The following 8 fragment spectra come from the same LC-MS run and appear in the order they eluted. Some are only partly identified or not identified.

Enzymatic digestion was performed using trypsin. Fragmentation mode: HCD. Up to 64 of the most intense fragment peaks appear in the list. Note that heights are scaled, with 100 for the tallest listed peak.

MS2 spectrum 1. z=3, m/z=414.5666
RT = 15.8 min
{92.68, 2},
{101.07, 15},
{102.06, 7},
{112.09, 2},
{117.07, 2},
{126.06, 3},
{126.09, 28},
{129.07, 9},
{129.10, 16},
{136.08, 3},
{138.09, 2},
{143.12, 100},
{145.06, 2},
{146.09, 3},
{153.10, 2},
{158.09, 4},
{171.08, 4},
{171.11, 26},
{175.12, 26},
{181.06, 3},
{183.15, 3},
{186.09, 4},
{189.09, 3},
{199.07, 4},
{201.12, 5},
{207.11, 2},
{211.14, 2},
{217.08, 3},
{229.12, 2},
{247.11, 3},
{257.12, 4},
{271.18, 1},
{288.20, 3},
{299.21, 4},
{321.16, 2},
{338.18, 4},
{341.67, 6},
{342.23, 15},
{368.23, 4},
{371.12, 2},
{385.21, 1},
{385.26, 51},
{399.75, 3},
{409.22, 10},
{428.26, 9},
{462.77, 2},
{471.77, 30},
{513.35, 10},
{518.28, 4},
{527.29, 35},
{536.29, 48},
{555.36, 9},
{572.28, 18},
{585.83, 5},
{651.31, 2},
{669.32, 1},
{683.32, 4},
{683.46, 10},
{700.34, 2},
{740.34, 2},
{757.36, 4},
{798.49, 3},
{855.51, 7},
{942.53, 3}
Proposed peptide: AVESGDKK[+42.0106]PLR (weak); or AVESGDK[+42.0106]KPLR (weak)
Measured neutral mass: 1240.678 Da
Annotated peaks (best match):
- 143.12: a2
- 385.26: y3
- 536.29: y9 2+
- 527.29: y9-H2O 2+
- 471.77: y8 2+
- 126.09: immonium K(ac)-NH3
- 171.11: b2
- 175.12: y1
- 342.23: y5 2+
- 683.46: y5
- 428.26: y7 2+
- 555.36: y4
- 855.51: y7
- 102.06: immonium E
- 201.12: internal-VE-CO
- 585.83: y10 2+
- 368.23: y3-NH3
- 199.07: internal-ES-H2O
- 158.09: y1-NH3
- 299.21: internal-KK[+42.0106]
- 399.75: y6 2+
- 189.09: internal-ES-CO
- 183.15: internal-PL-CO
- 798.49: y6
- 217.08: internal-ES
- 288.20: y2
- 942.53: y8
- 229.12: internal-VE
- 211.14: internal-PL
- 145.06: internal-SG
- 117.07: internal-SG-CO
- 112.09: immonium R-NH3
- 153.10: b2-H2O
- 462.77: y8-H2O 2+
- 669.32: b7-H2O
- 271.18: y2-NH3

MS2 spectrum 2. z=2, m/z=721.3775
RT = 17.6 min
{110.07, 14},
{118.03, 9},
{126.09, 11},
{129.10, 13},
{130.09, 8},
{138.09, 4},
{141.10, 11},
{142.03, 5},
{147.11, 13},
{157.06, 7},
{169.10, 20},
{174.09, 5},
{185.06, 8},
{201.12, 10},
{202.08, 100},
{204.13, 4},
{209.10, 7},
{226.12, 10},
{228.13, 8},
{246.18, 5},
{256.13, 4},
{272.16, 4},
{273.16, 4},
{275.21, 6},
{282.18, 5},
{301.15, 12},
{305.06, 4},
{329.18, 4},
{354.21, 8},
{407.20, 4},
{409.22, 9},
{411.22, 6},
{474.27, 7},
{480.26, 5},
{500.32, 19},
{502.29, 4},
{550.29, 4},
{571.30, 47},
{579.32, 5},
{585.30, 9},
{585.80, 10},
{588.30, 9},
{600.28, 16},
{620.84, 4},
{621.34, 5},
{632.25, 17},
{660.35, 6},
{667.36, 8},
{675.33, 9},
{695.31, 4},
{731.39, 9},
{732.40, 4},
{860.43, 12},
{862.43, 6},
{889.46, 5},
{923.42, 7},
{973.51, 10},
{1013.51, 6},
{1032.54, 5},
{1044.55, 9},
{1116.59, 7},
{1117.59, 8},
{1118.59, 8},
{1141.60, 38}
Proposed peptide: TK[+42.0106]HAVTEASPMVK via the M+1 peak (weak); or [+42.0106]-TKHAVTEASPMVK via the M+1 peak (very weak)
Measured neutral mass: 1440.740 Da (M+1 peak)
Annotated peaks (best match):
- 110.07: immonium H
- 129.10: y1-H2O
- 147.11: y1
- 126.09: immonium K(ac)-NH3
- 585.80: y11 2+ isotope
- 585.30: y11 2+
- 409.22: b3
- 130.09: y1-NH3
- 474.27: y4
- 862.43: y8
- 1032.54: y10
- 246.18: y2
- 480.26: b4
- 579.32: b5
- 272.16: b2

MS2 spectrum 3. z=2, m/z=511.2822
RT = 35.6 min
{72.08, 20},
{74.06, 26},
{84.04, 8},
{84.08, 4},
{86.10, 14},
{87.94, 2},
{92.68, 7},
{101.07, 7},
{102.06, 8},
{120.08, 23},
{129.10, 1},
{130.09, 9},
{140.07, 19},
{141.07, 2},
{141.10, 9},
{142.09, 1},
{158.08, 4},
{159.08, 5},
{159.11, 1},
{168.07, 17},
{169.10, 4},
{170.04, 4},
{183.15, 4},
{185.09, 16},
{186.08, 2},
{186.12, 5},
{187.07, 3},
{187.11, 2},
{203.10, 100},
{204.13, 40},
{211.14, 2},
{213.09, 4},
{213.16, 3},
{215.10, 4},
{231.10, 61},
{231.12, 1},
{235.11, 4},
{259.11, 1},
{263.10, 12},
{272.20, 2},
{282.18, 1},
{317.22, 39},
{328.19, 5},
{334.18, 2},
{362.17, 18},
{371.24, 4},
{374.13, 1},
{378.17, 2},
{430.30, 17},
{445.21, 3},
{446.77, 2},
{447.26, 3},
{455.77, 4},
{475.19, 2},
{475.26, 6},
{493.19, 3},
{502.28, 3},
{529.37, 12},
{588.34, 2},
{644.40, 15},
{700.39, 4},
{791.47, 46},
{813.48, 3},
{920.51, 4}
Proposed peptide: unidentified
Measured neutral mass: 1020.550 Da

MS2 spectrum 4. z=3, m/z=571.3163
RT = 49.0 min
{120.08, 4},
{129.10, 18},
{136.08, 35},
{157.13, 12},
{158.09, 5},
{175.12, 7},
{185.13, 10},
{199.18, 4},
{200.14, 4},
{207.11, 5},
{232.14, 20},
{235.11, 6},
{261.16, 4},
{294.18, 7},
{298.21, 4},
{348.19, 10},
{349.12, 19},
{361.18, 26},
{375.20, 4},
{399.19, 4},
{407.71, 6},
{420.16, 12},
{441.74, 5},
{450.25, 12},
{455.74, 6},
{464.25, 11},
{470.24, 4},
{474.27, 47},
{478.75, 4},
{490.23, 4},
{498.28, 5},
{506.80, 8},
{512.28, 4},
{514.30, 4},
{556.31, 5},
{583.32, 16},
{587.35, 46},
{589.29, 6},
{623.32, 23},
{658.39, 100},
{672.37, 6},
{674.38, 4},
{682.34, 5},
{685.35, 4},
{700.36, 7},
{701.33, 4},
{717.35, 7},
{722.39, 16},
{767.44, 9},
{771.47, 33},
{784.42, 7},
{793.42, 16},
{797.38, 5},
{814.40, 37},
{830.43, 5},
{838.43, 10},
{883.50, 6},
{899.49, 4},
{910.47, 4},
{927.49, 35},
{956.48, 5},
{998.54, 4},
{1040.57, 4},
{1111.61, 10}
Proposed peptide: FKGEPLLPLAE[+57.0215]VADR (very weak); or FKGEPLPLLAE[+57.0215]VADR (very weak)
Measured neutral mass: 1710.927 Da
Annotated peaks (best match):
- 927.49: y8
- 361.18: y3
- 464.25: y8 2+
- 767.44: b7-H2O
- 175.12: y1
- 717.35: y6
- 672.37: b6
- 455.74: y8-NH3 2+
- 830.43: y7
- 158.09: y1-NH3
- 1040.57: y9
- 910.47: y8-NH3
- 120.08: immonium F
- 512.28: y9-NH3 2+

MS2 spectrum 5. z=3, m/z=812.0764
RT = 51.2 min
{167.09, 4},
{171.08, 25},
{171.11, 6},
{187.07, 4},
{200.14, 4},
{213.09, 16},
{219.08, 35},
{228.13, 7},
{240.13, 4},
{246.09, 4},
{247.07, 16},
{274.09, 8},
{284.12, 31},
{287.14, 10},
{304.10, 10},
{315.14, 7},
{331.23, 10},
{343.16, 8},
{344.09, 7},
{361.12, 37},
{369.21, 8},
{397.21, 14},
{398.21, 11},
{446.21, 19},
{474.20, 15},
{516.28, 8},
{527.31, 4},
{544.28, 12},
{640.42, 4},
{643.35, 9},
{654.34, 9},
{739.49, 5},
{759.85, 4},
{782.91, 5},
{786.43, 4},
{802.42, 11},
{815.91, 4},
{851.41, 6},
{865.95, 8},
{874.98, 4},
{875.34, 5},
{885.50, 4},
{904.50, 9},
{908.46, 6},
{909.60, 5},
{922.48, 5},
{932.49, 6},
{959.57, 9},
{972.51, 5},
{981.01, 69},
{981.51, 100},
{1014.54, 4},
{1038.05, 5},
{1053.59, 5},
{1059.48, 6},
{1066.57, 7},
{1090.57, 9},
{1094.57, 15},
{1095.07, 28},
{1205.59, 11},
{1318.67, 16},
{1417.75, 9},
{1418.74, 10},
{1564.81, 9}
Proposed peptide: DMGGLPDALFVIDADH[+57.0215]EHIAIK (very weak); or DMGGLPDALFVIDADHEH[+57.0215]IAIK (very weak); or DMGGLPDALFVIDADHE[+57.0215]HIAIK (very weak)
Measured neutral mass: 2433.207 Da
Annotated peaks (best match):
- 981.51: y17 2+ isotope
- 981.01: y17 2+
- 361.12: b4
- 219.08: a2
- 284.12: internal-PDA
- 1095.07: y20 2+ isotope
- 446.21: a5
- 247.07: b2
- 1318.67: y11
- 1094.57: y20 2+
- 474.20: b5
- 397.21: internal-LPDA
- 544.28: internal-PDALF
- 1205.59: y10
- 304.10: b3
- 331.23: y3
- 1417.75: y12
- 1564.81: y13
- 643.35: internal-PDALFV
- 904.50: y7
- 1090.57: y9
- 228.13: internal-GGL
- 932.49: y16 2+
- 782.91: y13 2+
- 874.98: y15 2+
- 246.09: internal-MGG

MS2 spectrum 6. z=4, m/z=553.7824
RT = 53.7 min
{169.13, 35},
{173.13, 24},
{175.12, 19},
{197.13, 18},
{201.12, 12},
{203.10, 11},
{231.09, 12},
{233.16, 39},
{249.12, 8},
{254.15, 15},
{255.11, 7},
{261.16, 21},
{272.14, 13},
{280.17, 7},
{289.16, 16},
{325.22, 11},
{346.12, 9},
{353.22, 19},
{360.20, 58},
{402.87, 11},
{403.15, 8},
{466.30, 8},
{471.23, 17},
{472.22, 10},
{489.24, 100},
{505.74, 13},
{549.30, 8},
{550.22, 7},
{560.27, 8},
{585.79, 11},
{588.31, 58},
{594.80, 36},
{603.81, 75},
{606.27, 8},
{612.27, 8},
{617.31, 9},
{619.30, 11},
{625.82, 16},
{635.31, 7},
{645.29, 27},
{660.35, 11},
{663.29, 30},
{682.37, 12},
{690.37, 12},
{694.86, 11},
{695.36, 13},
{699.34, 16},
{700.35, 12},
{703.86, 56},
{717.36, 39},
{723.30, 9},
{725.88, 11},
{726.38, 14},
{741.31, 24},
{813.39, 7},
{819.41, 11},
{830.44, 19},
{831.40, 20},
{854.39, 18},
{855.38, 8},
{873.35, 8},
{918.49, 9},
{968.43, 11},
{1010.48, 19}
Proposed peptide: IFTEDGVSIPVTVIEVEANR, carrying an aluminium ion in place of three protons (+23.958 Da) at an undetermined site (strong)
Measured neutral mass: 2211.100 Da
Annotated peaks:
- 489.24: y4
- 360.20: y3
- 588.31: y5
- 717.36: y13-NH3 2+
- 233.16: a2
- 169.13: internal-PV-CO
- 663.29: b6
- 645.29: b6-H2O
- 173.13: internal-SI-CO
- 741.31: y6
- 261.16: b2
- 831.40: b8-H2O
- 175.12: y1
- 854.39: y7
- 197.13: internal-PV
- 471.23: y4-H2O
- 289.16: y2
- 625.82: y11 2+
- 726.38: y13 2+ isotope
- 272.14: y2-NH3
- 201.12: internal-SI
- 682.37: y12 2+
- 725.88: y13 2+
- 472.22: y4-NH3
- 617.31: y11-NH3 2+
- 723.30: y6-H2O
- 346.12: internal-TED
- 249.12: internal-FT
- 403.15: internal-TEDG
- 606.27: b5
- 635.31: a6

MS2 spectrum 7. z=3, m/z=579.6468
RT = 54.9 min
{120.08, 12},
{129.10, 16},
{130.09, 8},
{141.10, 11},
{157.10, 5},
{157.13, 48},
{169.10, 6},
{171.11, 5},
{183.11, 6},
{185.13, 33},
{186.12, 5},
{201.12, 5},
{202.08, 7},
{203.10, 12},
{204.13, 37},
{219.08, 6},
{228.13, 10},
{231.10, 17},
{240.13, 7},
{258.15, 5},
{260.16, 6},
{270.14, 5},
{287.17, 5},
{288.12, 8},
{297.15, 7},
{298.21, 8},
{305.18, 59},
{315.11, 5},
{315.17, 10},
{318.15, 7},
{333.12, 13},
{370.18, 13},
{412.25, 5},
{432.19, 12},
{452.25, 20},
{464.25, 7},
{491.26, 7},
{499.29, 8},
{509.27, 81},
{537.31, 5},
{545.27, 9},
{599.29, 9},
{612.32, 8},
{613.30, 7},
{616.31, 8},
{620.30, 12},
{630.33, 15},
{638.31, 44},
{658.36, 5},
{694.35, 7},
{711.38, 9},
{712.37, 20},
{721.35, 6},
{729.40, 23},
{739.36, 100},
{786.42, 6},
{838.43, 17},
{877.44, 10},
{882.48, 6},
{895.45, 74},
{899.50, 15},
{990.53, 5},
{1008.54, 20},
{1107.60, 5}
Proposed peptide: no confident match
Measured neutral mass: 1735.919 Da

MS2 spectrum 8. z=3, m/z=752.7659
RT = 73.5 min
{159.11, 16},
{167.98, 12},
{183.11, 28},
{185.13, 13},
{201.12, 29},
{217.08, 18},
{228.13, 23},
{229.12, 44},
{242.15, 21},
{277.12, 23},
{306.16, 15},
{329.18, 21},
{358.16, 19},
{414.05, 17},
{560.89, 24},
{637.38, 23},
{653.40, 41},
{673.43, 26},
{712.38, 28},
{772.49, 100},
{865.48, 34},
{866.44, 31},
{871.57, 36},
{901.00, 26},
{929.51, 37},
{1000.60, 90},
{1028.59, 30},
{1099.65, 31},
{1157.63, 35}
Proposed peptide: not identified
Measured neutral mass: 2255.276 Da